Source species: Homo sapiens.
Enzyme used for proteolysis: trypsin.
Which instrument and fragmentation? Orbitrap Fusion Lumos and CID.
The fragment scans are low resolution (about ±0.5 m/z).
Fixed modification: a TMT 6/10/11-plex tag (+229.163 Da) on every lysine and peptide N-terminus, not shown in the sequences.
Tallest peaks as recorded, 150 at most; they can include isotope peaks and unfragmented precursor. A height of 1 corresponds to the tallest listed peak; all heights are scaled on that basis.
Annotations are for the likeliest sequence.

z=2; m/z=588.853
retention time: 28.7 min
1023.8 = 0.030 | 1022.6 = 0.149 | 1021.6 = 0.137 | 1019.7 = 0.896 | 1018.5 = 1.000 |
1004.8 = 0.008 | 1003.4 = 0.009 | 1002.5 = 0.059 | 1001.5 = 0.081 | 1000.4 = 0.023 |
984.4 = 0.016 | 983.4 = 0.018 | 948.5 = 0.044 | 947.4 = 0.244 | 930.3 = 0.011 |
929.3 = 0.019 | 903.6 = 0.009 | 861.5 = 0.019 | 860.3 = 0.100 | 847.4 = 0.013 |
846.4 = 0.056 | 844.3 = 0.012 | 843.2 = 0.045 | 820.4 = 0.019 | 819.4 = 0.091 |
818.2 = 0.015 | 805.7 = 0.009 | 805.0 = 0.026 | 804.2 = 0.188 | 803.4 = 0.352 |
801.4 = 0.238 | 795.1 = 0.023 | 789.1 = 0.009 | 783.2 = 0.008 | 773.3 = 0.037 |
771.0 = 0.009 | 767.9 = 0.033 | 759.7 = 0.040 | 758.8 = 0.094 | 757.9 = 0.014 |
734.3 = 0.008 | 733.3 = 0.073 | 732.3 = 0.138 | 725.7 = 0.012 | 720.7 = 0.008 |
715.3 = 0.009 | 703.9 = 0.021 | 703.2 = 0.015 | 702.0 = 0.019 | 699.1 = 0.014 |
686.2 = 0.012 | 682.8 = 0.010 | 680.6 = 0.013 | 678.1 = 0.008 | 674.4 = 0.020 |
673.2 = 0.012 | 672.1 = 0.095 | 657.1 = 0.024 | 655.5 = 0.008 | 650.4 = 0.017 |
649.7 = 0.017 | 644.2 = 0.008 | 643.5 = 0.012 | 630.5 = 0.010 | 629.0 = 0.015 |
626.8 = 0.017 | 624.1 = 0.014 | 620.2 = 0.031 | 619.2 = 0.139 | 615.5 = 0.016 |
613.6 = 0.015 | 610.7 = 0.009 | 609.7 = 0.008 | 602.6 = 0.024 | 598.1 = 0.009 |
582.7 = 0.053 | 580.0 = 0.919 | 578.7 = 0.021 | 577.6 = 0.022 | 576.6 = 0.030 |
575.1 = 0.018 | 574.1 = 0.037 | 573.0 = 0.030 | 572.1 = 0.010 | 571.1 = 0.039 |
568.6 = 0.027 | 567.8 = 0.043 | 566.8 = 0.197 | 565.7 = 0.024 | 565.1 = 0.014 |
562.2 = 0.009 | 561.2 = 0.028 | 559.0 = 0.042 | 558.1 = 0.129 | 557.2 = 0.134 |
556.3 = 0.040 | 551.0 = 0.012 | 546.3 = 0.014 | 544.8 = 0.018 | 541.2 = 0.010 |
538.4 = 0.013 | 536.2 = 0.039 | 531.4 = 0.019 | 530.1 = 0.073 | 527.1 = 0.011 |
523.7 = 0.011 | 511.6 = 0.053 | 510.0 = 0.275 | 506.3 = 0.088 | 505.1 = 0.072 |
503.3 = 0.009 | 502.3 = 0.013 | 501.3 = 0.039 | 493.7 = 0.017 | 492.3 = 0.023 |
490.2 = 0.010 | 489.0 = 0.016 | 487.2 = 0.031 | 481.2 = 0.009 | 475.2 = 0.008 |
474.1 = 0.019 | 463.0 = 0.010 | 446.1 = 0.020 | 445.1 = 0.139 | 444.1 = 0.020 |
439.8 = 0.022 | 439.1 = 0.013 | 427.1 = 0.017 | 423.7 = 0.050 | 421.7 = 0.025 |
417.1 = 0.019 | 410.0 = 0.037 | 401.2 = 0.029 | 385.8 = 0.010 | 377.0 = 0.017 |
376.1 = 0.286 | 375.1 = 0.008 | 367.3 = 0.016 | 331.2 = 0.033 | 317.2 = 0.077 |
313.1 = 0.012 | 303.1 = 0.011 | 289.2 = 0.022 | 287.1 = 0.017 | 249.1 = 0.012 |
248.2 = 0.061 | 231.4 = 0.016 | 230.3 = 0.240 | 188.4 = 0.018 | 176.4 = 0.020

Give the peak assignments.
331.2 -> b(1) | 376.1 -> y(1) | 377.0 -> y(1) iso1 | 487.2 -> y(2)-H2O | 505.1 -> y(2) | 530.1 -> a(3) | 580.0 -> precursor-H2O++ | 619.2 -> y(4) | 620.2 -> y(4) iso1 | 672.1 -> b(5) | 673.2 -> b(5) iso1 | 801.4 -> b(6) | 846.4 -> y(6) | 847.4 -> y(6) iso1

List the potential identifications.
{"TINGGEK": "95%"}

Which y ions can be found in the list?
y1, y2, y4 and y6.

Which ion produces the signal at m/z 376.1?
m/z 376.1 is y(1): the last residue (K), charge 1+.

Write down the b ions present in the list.
b1, b5 and b6.